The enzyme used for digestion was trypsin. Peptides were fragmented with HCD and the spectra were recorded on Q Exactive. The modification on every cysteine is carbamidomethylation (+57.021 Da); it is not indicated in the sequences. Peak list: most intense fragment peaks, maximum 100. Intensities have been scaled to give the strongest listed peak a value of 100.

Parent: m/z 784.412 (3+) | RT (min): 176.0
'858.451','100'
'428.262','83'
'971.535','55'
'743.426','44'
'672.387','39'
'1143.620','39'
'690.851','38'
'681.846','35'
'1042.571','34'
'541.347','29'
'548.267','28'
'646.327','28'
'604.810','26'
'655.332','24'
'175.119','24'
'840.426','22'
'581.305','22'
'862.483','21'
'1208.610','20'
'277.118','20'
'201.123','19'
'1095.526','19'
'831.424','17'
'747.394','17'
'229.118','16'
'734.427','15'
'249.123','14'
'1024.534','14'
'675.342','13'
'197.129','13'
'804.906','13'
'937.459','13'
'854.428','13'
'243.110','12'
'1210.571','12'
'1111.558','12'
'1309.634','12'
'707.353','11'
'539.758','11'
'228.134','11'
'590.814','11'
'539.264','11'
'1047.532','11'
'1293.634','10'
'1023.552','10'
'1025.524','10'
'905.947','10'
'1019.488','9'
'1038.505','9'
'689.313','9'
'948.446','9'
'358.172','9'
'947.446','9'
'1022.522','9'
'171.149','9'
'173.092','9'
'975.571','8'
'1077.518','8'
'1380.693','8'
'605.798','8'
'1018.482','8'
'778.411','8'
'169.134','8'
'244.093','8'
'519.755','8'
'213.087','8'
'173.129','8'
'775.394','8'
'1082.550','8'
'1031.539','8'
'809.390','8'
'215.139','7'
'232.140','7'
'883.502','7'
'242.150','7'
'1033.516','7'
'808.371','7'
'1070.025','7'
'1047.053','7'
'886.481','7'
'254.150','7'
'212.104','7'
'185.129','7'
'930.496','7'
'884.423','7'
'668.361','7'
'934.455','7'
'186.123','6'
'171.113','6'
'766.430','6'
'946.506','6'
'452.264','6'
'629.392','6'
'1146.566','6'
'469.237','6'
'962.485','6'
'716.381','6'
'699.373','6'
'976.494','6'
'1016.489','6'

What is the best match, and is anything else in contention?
{"KSVHEPMQTGITAIDAMIPVGR": "99%"}

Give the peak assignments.
858.451 y8
428.262 y4
971.535 y9
743.426 y7
672.387 y6
1143.620 y11
690.851 b13^2+
681.846 b13-H2O^2+
1042.571 y10
541.347 y5
548.267 b10^2+
646.327 b12-H2O^2+
604.810 b11^2+
655.332 b12^2+
175.119 y1
840.426 b16^2+
581.305 b5
1208.610 b11
201.123 int ID-CO
1095.526 b10
831.424 b16-H2O^2+
747.394 b14^2+
229.118 int ID
197.129 int PV
804.906 b15^2+
937.459 b8
539.758 b10-NH3^2+
539.264 b10-H2O^2+
905.947 b17^2+
1038.505 b9
173.092 int TA
1077.518 b10-H2O
1380.693 b13
778.411 precursor-H2O^3+
169.134 int PV-CO
519.755 b9^2+
215.139 int IT
232.140 y2
254.150 int PVG
185.129 int AI
171.113 int GI
452.264 b4
469.237 b8^2+
962.485 b18^2+
699.373 y14-NH3^2+

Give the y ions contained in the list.
y1, y2, y4, y5, y6, y7, y8, y9, y10 and y11.

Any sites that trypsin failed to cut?
Cleavage was missed after K1, for a total of 1.